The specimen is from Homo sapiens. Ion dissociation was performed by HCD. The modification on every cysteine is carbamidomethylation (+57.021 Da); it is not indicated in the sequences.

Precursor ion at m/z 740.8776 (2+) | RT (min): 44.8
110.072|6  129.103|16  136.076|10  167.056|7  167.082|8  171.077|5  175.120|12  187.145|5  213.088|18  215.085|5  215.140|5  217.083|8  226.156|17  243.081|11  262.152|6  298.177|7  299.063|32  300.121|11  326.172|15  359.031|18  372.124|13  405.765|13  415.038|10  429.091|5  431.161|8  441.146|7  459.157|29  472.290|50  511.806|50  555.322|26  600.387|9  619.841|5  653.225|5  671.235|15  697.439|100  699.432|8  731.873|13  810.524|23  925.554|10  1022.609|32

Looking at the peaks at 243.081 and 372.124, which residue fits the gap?
For a gap of 129.043, the match is glutamate (E), with residue mass 129.043.

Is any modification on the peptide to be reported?
Yes. What should be reported: cyclisation to pyroglutamate on the N-terminus.

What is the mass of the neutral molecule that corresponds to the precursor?
1479.741 Da = 2 × (m/z − 1.00728).

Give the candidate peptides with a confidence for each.
[Gln->pyro-Glu]-QMESPDLPKPLSR - confident

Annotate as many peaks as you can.
175.120 y1, 213.088 internal PD, 215.085 a2, 217.083 internal ES, 226.156 internal PK, 243.081 b2, 262.152 y2, 298.177 internal PLS, 300.121 internal SPD, 326.172 internal PDL, 372.124 b3, 405.765 y7 2+, 431.161 a4, 441.146 b4-H2O, 459.157 b4, 472.290 y4, 511.806 y9 2+, 555.322 y10 2+, 600.387 y5, 619.841 y11 2+, 653.225 b6-H2O, 671.235 b6, 697.439 y6, 731.873 parent-H2O 2+, 810.524 y7, 925.554 y8, 1022.609 y9

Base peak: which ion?
m/z 697.439 is labelled y6, which refers to the last 6 residues (PKPLSR), charge 1+.

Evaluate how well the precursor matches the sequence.
Taking 740.8769 as the calculated m/z, the error equals +1.0 ppm.

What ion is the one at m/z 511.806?
The signal at m/z 511.806 corresponds to y9 2+, namely the last 9 residues (PDLPKPLSR), charge 2+.